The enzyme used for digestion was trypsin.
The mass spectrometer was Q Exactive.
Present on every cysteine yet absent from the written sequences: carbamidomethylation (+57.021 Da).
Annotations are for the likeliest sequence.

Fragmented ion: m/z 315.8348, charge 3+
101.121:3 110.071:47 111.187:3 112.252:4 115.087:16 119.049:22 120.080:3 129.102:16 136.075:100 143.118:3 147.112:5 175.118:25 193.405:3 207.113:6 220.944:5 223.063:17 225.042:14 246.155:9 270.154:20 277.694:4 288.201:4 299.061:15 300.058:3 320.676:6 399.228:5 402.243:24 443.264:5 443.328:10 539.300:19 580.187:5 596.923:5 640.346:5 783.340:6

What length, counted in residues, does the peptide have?
8 residues long.

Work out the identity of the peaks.
y1 +R 175.12
y2 +L 288.20
y3 +N 402.24
y4 +H 539.30
y4²⁺ 270.15
y5 +T 640.35
y5²⁺ 320.68
a2 207.11
imm. H 110.07
imm. Y 136.08

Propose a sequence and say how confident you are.
YAATHNLR 99%

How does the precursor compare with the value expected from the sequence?
The deviation from the calculated m/z of 315.8349 is -0.3 ppm.